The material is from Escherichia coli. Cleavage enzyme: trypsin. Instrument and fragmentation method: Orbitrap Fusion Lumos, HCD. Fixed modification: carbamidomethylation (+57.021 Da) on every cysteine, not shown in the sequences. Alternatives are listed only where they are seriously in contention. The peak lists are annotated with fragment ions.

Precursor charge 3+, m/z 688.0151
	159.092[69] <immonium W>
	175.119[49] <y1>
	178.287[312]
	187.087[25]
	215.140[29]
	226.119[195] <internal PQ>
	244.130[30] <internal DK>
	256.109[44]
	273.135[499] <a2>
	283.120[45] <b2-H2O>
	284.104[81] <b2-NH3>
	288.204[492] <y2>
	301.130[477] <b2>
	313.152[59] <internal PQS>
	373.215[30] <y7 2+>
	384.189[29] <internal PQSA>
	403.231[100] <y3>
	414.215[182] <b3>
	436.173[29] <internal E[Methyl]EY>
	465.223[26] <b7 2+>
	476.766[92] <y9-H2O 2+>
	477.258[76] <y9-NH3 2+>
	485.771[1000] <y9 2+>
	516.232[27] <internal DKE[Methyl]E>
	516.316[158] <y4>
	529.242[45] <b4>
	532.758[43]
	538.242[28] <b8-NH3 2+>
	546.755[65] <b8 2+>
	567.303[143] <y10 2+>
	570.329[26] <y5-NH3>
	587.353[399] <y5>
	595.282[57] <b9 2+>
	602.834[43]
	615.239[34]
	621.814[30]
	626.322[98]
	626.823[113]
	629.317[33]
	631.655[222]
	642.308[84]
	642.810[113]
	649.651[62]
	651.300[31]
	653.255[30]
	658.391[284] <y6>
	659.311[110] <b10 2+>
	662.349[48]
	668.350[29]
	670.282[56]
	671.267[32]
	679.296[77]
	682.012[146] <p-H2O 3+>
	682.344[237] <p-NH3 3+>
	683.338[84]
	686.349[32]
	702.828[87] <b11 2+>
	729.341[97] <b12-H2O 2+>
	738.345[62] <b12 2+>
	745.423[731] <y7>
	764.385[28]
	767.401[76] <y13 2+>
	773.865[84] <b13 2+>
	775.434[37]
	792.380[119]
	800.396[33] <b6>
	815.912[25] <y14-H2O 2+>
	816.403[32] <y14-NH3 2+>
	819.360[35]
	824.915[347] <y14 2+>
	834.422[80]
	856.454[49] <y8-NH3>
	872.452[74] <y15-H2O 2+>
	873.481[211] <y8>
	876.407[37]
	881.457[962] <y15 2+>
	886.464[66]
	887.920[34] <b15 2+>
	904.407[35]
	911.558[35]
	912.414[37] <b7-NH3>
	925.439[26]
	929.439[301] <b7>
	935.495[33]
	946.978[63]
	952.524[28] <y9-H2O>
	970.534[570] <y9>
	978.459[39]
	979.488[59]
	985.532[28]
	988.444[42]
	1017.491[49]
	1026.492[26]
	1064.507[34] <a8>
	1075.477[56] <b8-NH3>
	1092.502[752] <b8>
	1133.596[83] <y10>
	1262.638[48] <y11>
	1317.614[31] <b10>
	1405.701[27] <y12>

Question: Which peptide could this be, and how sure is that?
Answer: NWIDKE[Methyl]EYPQSAAIDLR (85%)

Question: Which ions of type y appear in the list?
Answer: y1, y2, y3, y4, y5, y6, y7, y8, y9, y10, y11, y12, y13, y14 and y15.

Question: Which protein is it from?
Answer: Glutamate decarboxylase alpha (gadA, P58228), residues 83 to 99; number of other genes with the same peptide: 1.

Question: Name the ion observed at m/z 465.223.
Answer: It is b7 2+ at m/z 465.223: the first 7 residues (NWIDKEE), charge 2+.